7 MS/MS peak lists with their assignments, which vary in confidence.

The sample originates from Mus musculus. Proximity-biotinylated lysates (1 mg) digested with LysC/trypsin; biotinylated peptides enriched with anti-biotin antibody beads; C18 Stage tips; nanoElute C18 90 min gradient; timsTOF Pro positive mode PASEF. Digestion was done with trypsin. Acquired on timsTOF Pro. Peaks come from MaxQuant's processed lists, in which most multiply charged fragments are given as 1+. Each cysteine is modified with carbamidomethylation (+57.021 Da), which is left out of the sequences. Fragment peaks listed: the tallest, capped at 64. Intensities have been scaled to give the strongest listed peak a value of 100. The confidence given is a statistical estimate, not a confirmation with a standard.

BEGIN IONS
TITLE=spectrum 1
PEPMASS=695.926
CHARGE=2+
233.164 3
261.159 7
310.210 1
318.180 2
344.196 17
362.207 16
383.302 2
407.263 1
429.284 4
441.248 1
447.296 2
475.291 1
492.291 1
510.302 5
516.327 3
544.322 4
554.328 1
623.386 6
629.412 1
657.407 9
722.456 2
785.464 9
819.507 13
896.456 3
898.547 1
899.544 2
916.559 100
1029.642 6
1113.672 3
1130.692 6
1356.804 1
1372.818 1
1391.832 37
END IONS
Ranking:
#1 FLTLPPVLHLQL (high, 99%)
PTMs: none
Chemical formula: C69H111N15O15
Theoretical neutral mass: 1389.8384 Da
Bond coverage: 7 of 11
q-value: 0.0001
Organism: Mus musculus
Peptide ends: one end was not made by the enzyme
Order not shown by the fragments: F1-L2, H9-L12
Fragment assignments: 233.164 is a2, 261.159 is b2, 310.210 is internal PVL, 344.196 is b3-H2O, 362.207 is b3, 407.263 is internal LPPV, 447.296 is a4, 475.291 is b4, 492.291 is y4-H2O, 510.302 is y4, 544.322 is internal PPVLH, 554.328 is b5-H2O, 623.386 is y5, 657.407 is internal PPVLHL, 722.456 is y6, 819.507 is y7, 916.559 is y8, 1029.642 is y9, 1113.672 is b10-H2O, 1130.692 is y10

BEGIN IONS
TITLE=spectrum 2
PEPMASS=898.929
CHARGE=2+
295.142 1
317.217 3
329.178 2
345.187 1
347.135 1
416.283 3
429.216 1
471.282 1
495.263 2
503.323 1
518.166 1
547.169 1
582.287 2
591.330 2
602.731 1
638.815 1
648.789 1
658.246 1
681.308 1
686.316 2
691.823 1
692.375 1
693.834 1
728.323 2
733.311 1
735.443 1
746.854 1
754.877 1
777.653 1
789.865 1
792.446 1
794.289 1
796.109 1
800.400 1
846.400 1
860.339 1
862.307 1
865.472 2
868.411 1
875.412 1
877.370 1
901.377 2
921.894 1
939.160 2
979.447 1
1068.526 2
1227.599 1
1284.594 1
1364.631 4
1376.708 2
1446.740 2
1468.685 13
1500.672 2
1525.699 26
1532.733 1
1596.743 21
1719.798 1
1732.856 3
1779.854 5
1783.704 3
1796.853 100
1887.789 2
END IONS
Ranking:
#1 SLAGPSSEM[+15.9949]ETSTSVGLK (high, 99%)
PTMs: oxidation on M9
Chemical formula: C73H125N19O31S
Theoretical neutral mass: 1795.8510 Da
Bond coverage: 10 of 17
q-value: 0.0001
Organism: Mus musculus
Peptide ends: one end was not made by the enzyme
Order not shown by the fragments: S1-L2, S7-E8, M9-E10, T11-T13, G16-K18
Fragment assignments: 317.217 is y3, 329.178 is b4, 416.283 is y4, 495.263 is b6-H2O, 503.323 is y5, 582.287 is b7-H2O, 686.316 is y13 2+, 789.865 is y16-H2O 2+, 792.446 is y8, 846.400 is y17-H2O 2+, 1068.526 is y10, 1284.594 is y12, 1468.685 is y14, 1525.699 is y15, 1532.733 is y16-CH4SO, 1596.743 is y16, 1796.853 is precursor

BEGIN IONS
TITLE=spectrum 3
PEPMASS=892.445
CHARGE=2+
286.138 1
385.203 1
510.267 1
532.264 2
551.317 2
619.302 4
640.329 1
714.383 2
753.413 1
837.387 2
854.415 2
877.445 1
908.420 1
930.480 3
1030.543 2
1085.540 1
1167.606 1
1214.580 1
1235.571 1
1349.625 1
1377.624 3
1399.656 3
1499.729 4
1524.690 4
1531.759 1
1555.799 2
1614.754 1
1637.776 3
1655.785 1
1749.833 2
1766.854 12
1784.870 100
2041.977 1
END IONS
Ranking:
#1 NNFELHVSQGNHFIK (fairly high, 90%)
PTMs: none
Chemical formula: C80H118N24O23
Theoretical neutral mass: 1782.8802 Da
Bond coverage: 5 of 14
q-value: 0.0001
Organism: Mus musculus
Peptide ends: one end was not made by the enzyme
Order not shown by the fragments: F3-V7, S8-H12
Fragment assignments: 837.387 is b7-NH3, 854.415 is b7, 930.480 is y8, 1349.625 is a12, 1377.624 is b12, 1524.690 is b13, 1555.799 is y13, 1637.776 is b14

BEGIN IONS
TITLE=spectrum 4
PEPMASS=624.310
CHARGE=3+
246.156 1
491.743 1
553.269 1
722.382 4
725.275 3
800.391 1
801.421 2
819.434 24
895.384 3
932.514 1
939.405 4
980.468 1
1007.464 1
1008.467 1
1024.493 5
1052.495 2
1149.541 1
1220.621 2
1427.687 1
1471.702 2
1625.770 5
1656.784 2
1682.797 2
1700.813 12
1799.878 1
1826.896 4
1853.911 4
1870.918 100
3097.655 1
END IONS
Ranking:
#1 AVTQSAEITIPVTFEAR plus a calcium ion in place of two protons (+37.947 Da), site not determined (fairly high, 90%)
Organism: Mus musculus
Fragment assignments: 246.156 is y2, 722.382 is y6, 725.275 is b7, 800.391 is y14 2+, 801.421 is y7-H2O, 819.434 is y7, 932.514 is y8, 939.405 is b9, 1024.493 is a10, 1052.495 is b10, 1149.541 is b11, 1471.702 is y13, 1625.770 is b15, 1682.797 is y15-H2O, 1700.813 is y15, 1799.878 is y16, 1870.918 is precursor

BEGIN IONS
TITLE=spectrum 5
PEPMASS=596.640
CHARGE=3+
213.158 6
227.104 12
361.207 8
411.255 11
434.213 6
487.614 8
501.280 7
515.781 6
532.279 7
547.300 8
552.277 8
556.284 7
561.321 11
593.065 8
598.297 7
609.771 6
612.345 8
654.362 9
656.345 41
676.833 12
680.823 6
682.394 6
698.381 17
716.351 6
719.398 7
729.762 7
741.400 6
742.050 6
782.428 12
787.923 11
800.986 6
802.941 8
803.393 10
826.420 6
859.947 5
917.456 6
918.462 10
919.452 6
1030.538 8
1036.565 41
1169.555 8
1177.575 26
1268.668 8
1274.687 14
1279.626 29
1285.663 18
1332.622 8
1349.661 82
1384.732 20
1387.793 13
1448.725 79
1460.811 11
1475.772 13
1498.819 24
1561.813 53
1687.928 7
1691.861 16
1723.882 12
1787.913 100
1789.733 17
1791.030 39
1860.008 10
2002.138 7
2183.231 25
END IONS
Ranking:
#1 PELVATM[+15.9949]LNFHGVSTR (medium, 65%)
#2 none of these (very low, 35%)
Fragment assignments: 227.104 is b2, 501.280 is y5-H2O, 656.345 is y6, 716.351 is y13-NH3 2+, 917.456 is y8, 1030.538 is y9, 1177.575 is y10, 1285.663 is y12-CH4SO, 1332.622 is y12-NH3, 1349.661 is y12, 1384.732 is y13-CH4SO, 1448.725 is y13, 1561.813 is y14, 1787.913 is precursor

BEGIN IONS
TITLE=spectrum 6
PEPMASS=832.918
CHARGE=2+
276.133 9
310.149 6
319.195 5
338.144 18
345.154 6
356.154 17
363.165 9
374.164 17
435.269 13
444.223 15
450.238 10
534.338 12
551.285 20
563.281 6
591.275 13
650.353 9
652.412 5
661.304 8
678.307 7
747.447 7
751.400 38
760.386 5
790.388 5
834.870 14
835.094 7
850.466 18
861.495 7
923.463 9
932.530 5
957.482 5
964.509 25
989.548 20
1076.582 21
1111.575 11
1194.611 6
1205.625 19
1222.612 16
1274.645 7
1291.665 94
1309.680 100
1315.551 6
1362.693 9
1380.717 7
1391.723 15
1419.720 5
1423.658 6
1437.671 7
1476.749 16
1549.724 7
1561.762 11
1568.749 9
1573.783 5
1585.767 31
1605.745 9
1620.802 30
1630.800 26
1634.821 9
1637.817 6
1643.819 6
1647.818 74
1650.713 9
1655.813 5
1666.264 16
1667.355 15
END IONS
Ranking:
#1 STGGAPT[-18.0106]FNVTVTMTAK (fairly high, 85%)
#2 none of these (very low, 15%)
PTMs: dehydration on T7
Chemical formula: C72H117N19O24S
Theoretical neutral mass: 1663.8240 Da
Bond coverage: 13 of 16
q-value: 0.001
Organism: Mus musculus
Order not shown by the fragments: S1-T2, T15-K17
Fragment assignments: 319.195 is y3, 345.154 is internal T[-18.0106]FN, 356.154 is b5-H2O, 374.164 is b5, 444.223 is internal T[-18.0106]FNV, 450.238 is y4, 551.285 is y5, 650.353 is y6, 751.400 is y7, 850.466 is y8, 964.509 is y9, 1111.575 is y10, 1194.611 is y11, 1274.645 is y12-NH3, 1291.665 is y12, 1362.693 is y13, 1419.720 is y14, 1476.749 is y15

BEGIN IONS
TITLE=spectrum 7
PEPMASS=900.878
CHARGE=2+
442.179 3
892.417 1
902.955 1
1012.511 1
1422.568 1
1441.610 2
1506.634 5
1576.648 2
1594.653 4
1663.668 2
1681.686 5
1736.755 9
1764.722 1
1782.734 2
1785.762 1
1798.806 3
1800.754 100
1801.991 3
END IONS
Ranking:
#1 MYFLTAHHCGM[+15.9949]GTAST (fairly high, 90%)
PTMs: oxidation on M11
Chemical formula: C76H113N21O24S3
Theoretical neutral mass: 1799.7429 Da
Bond coverage: 5 of 15
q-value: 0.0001
Organism: Achromobacter lyticus
Peptide ends: one end was not made by the enzyme
Order not shown by the fragments: M1-Y2, L4-G12, T13-A14
Fragment assignments: 442.179 is b3, 1422.568 is b12, 1506.634 is y14, 1576.648 is b14-H2O, 1594.653 is b14, 1663.668 is b15-H2O, 1681.686 is b15, 1800.754 is precursor